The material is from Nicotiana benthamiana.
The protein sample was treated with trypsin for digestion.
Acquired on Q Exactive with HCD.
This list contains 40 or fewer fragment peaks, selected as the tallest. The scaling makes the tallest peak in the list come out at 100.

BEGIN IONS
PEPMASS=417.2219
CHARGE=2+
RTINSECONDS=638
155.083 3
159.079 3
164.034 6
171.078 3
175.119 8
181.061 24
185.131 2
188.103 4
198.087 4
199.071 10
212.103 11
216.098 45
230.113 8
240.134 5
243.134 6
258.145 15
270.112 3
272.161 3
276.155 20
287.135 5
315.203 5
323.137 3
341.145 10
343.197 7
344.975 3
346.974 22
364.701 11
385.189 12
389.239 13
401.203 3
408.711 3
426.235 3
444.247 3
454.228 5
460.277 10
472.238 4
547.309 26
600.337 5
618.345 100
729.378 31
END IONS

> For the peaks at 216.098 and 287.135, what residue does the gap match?
The residue matching the gap of 71.037 is alanine (A), residue mass 71.037.

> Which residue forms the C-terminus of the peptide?
Lysine, symbol K.

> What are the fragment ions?
276.155: y2 +EK
389.239: y3 +L
460.277: y4 +A
547.309: y5 +S
618.345: y6 +A
216.098: b2 +SQ
287.135: b3 +A
258.145: y2-H2O
600.337: y6-H2O
729.378: y7-NH3
364.701: y7-H2O 2+
198.087: b2-H2O
199.071: b2-NH3
270.112: b3-NH3
188.103: a2
408.711: parent-NH3 2+
212.103: internal ASA-H2O
230.113: internal ASA
243.134: internal LE
272.161: internal SAL
343.197: internal ASAL
401.203: internal SALE

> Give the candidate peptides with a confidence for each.
SQASALEK
How sure: 99%
Competing matches: nothing close

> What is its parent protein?
Malate dehydrogenase (MD1, Q9FSF0, Nicotiana tabacum), residues 112 to 119; the same sequence is also encoded elsewhere (other genes: 3).

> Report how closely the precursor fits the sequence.
m/z calculated: 417.2218. Resulting error: +0.2 ppm.

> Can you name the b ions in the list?
b2 and b3.

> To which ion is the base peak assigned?
m/z 618.345 is labelled y6, which refers to the last 6 residues (ASALEK), charge 1+.